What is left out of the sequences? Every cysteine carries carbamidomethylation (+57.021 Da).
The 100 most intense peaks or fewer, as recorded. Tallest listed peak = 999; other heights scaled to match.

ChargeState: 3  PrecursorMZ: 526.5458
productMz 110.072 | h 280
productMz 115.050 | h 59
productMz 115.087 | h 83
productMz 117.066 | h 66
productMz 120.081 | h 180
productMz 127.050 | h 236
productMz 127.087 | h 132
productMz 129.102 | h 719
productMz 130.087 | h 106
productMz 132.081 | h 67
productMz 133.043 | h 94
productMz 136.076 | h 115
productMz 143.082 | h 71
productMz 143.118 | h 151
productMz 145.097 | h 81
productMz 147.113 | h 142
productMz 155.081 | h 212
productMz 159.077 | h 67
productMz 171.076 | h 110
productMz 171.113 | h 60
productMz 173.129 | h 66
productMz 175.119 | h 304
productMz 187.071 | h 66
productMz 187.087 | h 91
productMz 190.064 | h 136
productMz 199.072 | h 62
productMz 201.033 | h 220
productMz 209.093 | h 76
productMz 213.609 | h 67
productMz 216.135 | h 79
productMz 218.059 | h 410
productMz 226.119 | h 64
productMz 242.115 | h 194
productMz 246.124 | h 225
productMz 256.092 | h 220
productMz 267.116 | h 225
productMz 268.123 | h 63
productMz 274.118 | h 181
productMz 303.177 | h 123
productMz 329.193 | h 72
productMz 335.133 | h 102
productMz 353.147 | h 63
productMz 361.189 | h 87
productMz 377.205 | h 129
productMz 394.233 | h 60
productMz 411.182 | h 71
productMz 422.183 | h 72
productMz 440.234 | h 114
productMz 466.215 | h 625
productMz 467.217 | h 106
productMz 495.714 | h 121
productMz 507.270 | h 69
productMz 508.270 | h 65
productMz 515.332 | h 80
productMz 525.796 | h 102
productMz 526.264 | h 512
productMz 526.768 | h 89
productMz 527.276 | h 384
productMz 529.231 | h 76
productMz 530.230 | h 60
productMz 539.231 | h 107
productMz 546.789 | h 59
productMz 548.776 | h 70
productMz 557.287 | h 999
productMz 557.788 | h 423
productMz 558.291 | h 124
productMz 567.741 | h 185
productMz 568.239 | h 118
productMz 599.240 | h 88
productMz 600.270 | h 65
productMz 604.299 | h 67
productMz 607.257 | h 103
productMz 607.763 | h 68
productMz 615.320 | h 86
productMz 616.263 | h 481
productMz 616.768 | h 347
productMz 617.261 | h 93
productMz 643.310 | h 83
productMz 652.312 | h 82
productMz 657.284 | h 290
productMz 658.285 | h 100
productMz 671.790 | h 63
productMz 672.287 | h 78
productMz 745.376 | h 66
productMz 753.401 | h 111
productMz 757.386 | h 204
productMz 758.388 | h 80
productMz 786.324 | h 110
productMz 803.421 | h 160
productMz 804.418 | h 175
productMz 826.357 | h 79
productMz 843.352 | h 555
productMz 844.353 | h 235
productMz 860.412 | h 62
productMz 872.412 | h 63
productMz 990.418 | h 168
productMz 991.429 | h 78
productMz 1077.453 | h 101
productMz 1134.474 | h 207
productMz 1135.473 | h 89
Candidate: GCEPGSFGEGCHQR
Conf.: 99%
Error: +0.5 ppm
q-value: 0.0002
Taxon: Homo sapiens
Identified fragments: 175.119 (y1), 303.177 (y2), 440.234 (y3), 600.270 (y4), 657.284 (y5), 786.324 (y6), 843.352 (y7), 422.183 (y7++), 990.418 (y8), 495.714 (y8++), 1077.453 (y9), 539.231 (y9++), 1134.474 (y10), 567.741 (y10++), 616.263 (y11++), 411.182 (y11+++), 218.059 (b2), 607.257 (y11-H2O++), 671.790 (y12-H2O++), 190.064 (a2), 242.115 (int(PGS)), 110.072 (immonium H), 120.081 (immonium F), 133.043 (immonium C(cam)), 568.239 (y10++ isotope), 607.763 (y11-H2O++ isotope), 616.768 (y11++ isotope), 658.285 (y5 isotope), 672.287 (y12-H2O++ isotope), 844.353 (y7 isotope), 991.429 (y8 isotope), 1135.473 (y10 isotope)

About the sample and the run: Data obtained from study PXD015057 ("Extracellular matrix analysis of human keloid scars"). Sample: Homo sapiens. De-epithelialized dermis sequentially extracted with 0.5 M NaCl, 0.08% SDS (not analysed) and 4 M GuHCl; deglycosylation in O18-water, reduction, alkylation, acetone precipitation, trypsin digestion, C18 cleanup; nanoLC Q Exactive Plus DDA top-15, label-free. Sample details: material: dermis (de-epithelialized skin); extract: 0.5 M sodium chloride (loosely bound ECM fraction). Cleaved with trypsin.